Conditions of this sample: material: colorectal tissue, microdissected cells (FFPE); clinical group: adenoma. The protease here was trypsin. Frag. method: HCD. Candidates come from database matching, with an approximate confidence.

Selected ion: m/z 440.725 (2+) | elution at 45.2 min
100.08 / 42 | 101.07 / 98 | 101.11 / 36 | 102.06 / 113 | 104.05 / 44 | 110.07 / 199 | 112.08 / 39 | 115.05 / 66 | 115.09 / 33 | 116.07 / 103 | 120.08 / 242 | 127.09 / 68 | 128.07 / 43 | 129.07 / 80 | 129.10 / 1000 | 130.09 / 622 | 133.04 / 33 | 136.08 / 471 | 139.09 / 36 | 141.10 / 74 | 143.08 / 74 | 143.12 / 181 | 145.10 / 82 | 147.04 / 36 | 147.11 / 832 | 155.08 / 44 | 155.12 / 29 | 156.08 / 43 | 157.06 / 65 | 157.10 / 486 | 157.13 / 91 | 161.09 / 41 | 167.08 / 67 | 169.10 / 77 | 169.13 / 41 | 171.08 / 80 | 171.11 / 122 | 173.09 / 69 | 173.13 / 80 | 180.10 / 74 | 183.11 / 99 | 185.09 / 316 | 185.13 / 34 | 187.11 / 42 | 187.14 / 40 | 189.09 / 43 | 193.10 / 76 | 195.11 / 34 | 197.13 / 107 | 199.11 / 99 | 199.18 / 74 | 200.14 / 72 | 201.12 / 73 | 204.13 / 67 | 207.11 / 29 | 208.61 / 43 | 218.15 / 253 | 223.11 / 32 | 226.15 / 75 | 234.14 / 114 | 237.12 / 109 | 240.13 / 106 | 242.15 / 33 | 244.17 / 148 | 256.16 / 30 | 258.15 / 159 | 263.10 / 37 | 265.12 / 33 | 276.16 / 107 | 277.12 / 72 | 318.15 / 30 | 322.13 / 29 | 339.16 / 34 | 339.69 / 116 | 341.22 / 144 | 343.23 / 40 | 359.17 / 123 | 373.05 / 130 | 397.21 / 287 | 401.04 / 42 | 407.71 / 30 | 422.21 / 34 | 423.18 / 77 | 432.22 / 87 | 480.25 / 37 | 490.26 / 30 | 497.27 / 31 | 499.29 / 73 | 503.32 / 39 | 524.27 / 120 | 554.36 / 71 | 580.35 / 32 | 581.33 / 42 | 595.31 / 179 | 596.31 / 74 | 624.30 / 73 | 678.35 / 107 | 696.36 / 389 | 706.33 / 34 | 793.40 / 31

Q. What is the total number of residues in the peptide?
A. Peptide length = 8 residues.

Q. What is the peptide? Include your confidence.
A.
1) SPTATFEK, probability 0.99

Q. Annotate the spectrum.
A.
101.11,immonium K
102.06,immonium E
120.08,immonium F
129.10,y1-H2O+
130.09,y1-NH3+
147.11,y1+
157.10,a2+
167.08,b2-H2O+
185.09,b2+
258.15,a3+
276.16,y2+
339.16,b4-H2O+
397.21,y7++
524.27,y4+
595.31,y5+
678.35,y6-H2O+
696.36,y6+
793.40,y7+

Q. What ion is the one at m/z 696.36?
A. m/z 696.36 = y6+; the last 6 residues (TATFEK), charge 1+.

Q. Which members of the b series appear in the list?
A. b2.

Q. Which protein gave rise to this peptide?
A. Vasculin-like protein 1 (GPBP1L1, Q9HC44), residues 21 to 28.